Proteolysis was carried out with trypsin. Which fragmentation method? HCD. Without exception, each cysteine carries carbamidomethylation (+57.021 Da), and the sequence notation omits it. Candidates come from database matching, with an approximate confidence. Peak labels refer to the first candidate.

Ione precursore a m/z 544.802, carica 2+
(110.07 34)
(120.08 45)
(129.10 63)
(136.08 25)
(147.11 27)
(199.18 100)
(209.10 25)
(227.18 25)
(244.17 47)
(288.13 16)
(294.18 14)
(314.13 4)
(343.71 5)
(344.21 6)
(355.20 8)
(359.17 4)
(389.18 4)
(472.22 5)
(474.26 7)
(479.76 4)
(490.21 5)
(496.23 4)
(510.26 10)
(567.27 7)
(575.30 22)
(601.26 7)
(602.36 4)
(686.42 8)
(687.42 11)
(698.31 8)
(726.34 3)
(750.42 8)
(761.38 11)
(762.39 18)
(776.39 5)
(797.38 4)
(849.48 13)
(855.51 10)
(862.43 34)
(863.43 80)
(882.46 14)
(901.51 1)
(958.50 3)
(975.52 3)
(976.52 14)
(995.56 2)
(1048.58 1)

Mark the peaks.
{"147.11": "y1 +K", "244.17": "y2 +P", "474.26": "y4 +TE", "575.30": "y5 +T", "761.38": "y6 +W", "862.43": "y7 +T", "975.52": "y8 +I", "227.18": "b2 +II", "129.10": "y1-18", "355.20": "y3-18", "199.18": "a2", "389.18": "internal-TWT"}

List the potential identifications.
IITWTTEPK
Probability: 0.99

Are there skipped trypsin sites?
None.